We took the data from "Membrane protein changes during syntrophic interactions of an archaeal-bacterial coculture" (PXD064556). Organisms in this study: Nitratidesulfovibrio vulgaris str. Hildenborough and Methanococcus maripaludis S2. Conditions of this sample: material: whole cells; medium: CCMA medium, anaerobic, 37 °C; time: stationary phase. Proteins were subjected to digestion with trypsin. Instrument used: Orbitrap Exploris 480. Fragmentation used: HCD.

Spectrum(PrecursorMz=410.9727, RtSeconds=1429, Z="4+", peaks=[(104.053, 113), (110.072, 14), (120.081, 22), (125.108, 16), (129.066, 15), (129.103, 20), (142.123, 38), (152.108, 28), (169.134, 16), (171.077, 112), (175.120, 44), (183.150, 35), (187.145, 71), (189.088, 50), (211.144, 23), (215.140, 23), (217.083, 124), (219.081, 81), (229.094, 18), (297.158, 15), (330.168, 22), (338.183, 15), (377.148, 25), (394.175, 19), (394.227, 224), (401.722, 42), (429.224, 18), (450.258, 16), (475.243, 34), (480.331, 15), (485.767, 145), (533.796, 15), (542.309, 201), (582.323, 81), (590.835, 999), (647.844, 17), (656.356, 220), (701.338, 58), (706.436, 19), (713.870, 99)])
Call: LTDMPLLRPEHYR - very high, 99%
Modified residues: none
Chemical formula: C73H117N21O20S
Calculated mass: 1639.8504 Da
Protein match: Conserved domain protein (DVU_1985, Q72AK7)
Taxon: Nitratidesulfovibrio vulgaris
Neutral mass: 1639.862 Da
Residues whose order the peaks leave open: L1-T2, P9-E10
Identified fragments:
ion	m/z
y1	175.120
y2	338.183
y3	475.243
y5	701.338
y6²⁺	429.224
y7²⁺	485.767
y8²⁺	542.309
y9²⁺	590.835
y9³⁺	394.227
y10²⁺	656.356
y11²⁺	713.870
b2	215.140
b3	330.168
y8-NH3²⁺	533.796
y9-NH3²⁺	582.323
y10-NH3²⁺	647.844
a2	187.145
int. PL-CO	183.150
int. TD-CO	189.088
int. PL	211.144
int. TD	217.083
int. PLLR	480.331
M immonium	104.053
H immonium	110.072